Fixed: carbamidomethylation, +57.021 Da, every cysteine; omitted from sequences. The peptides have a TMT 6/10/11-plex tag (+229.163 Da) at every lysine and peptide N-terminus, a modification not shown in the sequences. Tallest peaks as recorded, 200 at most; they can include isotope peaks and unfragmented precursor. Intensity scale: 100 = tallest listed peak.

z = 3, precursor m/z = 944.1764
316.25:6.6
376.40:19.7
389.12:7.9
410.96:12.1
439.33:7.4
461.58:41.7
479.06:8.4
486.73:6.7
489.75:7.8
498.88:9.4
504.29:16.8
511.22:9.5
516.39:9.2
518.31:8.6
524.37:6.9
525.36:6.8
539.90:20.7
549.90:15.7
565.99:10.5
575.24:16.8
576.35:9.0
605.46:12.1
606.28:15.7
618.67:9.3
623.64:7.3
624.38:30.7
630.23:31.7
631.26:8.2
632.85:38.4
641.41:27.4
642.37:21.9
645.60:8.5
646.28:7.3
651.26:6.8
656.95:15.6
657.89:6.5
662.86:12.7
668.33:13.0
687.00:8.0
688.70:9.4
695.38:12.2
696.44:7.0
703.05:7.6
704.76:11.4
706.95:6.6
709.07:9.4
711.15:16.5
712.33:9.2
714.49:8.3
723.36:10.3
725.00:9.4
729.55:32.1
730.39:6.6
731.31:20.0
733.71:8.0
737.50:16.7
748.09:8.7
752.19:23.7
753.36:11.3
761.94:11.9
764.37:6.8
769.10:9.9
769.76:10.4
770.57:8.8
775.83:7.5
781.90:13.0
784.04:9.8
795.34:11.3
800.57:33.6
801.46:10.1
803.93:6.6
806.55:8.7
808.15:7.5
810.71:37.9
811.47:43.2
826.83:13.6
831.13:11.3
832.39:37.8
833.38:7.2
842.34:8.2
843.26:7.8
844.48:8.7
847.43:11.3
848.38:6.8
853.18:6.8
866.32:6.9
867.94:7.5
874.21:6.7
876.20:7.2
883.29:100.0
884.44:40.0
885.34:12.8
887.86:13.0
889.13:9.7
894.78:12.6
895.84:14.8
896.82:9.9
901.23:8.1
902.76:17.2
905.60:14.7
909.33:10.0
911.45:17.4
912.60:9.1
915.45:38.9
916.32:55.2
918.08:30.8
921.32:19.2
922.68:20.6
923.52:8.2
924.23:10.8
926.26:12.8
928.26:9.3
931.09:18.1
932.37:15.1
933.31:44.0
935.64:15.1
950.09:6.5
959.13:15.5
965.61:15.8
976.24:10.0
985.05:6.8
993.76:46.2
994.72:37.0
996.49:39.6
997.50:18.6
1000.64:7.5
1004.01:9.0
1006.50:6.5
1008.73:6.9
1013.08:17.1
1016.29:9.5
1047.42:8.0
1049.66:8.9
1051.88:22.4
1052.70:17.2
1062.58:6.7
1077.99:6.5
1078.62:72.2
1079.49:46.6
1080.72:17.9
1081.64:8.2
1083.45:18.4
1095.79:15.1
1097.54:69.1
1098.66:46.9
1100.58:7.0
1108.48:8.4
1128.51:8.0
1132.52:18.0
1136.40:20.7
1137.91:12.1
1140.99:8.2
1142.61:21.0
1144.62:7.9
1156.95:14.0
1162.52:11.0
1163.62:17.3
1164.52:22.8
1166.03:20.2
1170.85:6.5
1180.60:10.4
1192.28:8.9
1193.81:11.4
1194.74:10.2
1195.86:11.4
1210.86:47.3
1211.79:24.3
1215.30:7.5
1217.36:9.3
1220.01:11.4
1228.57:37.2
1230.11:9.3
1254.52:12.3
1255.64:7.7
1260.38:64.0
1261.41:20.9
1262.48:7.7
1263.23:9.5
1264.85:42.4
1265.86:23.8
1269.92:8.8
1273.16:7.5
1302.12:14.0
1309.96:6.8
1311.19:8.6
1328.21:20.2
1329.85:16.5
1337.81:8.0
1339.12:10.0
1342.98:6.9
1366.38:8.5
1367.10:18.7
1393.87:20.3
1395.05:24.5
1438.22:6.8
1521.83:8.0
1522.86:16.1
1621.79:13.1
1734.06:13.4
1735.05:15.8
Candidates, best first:
- GLTEVADYWEQVITINQHQK (prob. 0.99)
Calculated monoisotopic mass: 2829.5067 Da
Matched intensity: 30%
Backbone bonds with an ion: 14 of 19
Neutral mass: 2829.507 Da
Peptide ends: one end was not made by the enzyme
Residues whose order the peaks leave open: G1-E4, E10-Q11, N16-Q17
Annotation: 883.29 (y5); 1078.62 (b8); 1097.54 (y7); 1210.86 (y8); 1098.66 (y7 M+1); 1079.49 (b8 M+1); 1264.85 (b9); 884.44 (y5 M+1); 996.49 (y6); 915.45 (b7); 810.71 (b12^2); 1228.57 (b19^2); 800.57 (b6); 729.55 (b5); 630.23 (b4); 918.08 (b14^2); 641.41 (y3); 1211.79 (y8 M+1); 1265.86 (b9 M+1); 1051.88 (y15^2); 376.40 (y1); 997.50 (y6 M+1); 504.29 (y2); 1095.79 (b17^2); 801.46 (b6 M+1); 784.04 (y11^2); 1016.29 (y14^2); 631.26 (b4 M+1); 1521.83 (b11); 1309.96 (y9); 730.39 (b5 M+1)

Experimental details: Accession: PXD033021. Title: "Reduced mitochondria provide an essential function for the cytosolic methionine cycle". The sample was obtained from Paratrimastix pyriformis. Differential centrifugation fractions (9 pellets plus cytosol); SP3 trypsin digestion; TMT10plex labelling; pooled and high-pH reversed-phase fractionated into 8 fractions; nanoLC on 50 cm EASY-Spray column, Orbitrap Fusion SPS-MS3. Recorded for this sample: material: cells; tmt channels: differential centrifugation subcellular fractions (LOPIT). The protease used was trypsin. Fragmentation by CID; spectra measured on Orbitrap Fusion. Fragment masses are of low resolution, good to about 0.5 m/z.